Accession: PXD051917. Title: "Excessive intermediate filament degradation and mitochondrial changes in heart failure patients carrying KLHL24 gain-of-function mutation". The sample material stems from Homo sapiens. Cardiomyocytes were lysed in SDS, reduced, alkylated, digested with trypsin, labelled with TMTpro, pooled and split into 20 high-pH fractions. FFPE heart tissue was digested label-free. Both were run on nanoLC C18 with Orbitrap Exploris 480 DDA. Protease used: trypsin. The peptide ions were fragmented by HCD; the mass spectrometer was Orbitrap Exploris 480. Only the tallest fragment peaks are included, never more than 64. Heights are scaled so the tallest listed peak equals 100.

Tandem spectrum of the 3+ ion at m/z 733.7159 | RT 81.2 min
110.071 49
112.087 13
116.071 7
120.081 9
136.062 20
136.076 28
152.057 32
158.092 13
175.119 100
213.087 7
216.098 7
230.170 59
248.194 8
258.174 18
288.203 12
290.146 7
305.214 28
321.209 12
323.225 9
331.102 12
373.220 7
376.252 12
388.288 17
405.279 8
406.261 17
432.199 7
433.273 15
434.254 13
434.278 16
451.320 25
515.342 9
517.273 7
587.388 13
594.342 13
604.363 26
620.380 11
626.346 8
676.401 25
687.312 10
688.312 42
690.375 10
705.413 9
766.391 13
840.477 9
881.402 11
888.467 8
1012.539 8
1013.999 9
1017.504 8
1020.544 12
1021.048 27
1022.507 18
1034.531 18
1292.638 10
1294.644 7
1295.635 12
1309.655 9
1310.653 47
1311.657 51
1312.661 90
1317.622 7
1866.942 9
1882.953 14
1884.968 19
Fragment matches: {"175.119": "y1", "305.214": "tag ion", "258.174": "y4^2", "1034.531": "y8", "406.261": "b1", "158.092": "y1-NH3", "112.087": "Imm-R-NH3", "594.342": "b3", "120.081": "Imm-F", "515.342": "y4", "888.467": "y7-NH3", "1017.504": "y8-NH3", "1294.644": "b10", "1317.622": "y11-NH3"}
Candidate peptides:
  [+304.2071]-TTSISAGNEEFQDAIRR, 0.90
Formula: C86[13C]7H152N26[15N]2O33; Calculated mass: 2198.1252 Da; Intensity explained: 23%; Cleavages seen: 6 of 16; Source protein: Centrosomal protein of 76 kDa (CEP76, Q8TAP6); Protein positions: 569-585; Protein's organism: Homo sapiens; Neutral mass: 2198.126 Da; Residues whose order the peaks leave open: T2-S3, I4-E9, F11-D13, A14-R16